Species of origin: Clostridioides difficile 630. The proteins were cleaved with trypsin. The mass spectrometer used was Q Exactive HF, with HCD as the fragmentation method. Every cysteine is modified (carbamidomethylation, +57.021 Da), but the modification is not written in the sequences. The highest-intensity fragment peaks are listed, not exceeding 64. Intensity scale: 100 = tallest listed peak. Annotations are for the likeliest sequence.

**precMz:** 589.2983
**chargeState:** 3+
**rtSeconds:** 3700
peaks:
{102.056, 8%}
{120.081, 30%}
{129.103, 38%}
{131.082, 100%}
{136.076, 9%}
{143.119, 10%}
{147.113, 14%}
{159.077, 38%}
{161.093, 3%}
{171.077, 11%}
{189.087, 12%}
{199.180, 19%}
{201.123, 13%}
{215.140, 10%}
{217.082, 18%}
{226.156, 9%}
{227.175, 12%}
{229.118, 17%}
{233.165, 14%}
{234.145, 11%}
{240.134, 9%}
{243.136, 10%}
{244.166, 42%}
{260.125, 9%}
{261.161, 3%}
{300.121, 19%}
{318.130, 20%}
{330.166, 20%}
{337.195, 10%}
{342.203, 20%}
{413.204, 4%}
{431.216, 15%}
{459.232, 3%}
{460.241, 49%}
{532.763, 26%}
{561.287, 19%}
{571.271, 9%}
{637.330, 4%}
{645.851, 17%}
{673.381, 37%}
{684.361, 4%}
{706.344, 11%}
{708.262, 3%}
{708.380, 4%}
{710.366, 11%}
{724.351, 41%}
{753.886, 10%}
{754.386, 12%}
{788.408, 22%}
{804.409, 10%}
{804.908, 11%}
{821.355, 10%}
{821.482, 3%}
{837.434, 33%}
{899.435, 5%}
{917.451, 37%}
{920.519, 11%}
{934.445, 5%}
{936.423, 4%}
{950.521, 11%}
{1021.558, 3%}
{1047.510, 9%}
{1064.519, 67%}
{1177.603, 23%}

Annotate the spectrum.
immonium E 102.056
immonium F 120.081
y1-H2O 129.103
a2 131.082
y1 147.113
b2 159.077
internal TS-CO 161.093
internal TS-H2O 171.077
internal TS 189.087
internal LI-CO 199.180
internal EL-CO 215.140
internal SE 217.082
y2-H2O 226.156
internal LI 227.175
internal IF-CO 233.165
internal EL 243.136
y2 244.166
b3 260.125
internal IF 261.161
internal TSE-H2O 300.121
internal TSE 318.130
internal SEL 330.166
y5(2+) 337.195
internal TSEL 431.216
y7(2+) 459.232
y8(2+) 532.763
b6-H2O 571.271
y10-NH3(2+) 637.330
y10(2+) 645.851
y5 673.381
b7-H2O 684.361
y11(2+) 710.366
y12(2+) 753.886
y12(2+) iso1 754.386
y6 788.408
y13(2+) 804.409
y13(2+) iso1 804.908
y7-H2O 899.435
y7 917.451
y8 1064.519
y9 1177.603

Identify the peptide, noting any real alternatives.
SATSELIFEDCRIPK
Chance of being right: 99%

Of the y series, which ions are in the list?
y1, y2, y5, y6, y7, y8, y9, y10, y11, y12 and y13.

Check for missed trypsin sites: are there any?
Total missed: 1 (after R12).